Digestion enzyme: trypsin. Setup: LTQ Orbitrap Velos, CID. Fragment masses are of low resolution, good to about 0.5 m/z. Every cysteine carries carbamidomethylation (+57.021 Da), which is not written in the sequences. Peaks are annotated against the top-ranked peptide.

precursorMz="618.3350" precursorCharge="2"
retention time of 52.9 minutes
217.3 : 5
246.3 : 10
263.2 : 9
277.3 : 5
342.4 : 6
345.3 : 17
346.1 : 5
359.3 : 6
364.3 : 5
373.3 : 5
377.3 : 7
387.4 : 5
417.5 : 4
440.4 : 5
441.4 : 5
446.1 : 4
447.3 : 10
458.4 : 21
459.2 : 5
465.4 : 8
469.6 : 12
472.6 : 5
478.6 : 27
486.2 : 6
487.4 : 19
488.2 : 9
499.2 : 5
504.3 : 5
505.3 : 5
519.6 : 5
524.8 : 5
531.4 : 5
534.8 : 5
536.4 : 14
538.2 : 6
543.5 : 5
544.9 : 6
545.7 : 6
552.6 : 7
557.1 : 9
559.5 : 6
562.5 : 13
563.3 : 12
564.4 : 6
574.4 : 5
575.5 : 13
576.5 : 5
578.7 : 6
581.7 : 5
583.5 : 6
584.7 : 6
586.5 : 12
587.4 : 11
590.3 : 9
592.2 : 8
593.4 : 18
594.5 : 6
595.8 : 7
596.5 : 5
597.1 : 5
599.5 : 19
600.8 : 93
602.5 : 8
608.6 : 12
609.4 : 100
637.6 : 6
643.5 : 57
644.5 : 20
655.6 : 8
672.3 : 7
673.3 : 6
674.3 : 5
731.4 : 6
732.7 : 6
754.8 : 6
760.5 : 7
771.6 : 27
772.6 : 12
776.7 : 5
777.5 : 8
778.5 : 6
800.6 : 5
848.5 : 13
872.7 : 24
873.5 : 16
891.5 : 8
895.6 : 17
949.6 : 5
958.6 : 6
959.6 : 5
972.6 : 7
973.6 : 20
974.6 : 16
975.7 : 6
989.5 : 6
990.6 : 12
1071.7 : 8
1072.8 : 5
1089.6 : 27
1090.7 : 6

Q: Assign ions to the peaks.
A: 246.3 is y2, 345.3 is y3, 458.4 is y4, 586.5 is y5, 643.5 is y6, 771.6 is y7, 872.7 is y8, 973.6 is y9, 487.4 is y9^2, 263.2 is b2, 364.3 is b3, 465.4 is b4, 593.4 is b5, 891.5 is b8, 990.6 is b9, 1089.6 is b10, 440.4 is y4-18, 447.3 is b4-18, 760.5 is b7-18, 972.6 is b9-18, 1071.7 is b10-18 or y10-17, 609.4 is precursor-18^2, 459.2 is y4 isotope, 594.5 is b5 isotope, 644.5 is y6 isotope, 772.6 is y7 isotope, 974.6 is y9 isotope, 1090.7 is b10 isotope

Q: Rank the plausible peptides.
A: FDTTQGQIVVK
ID confidence: 99%
Other candidates: none close

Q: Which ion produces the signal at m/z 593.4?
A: At m/z 593.4 the ion is b5, which denotes the first 5 residues (FDTTQ), charge 1+.

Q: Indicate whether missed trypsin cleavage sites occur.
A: Missed cleavages: none.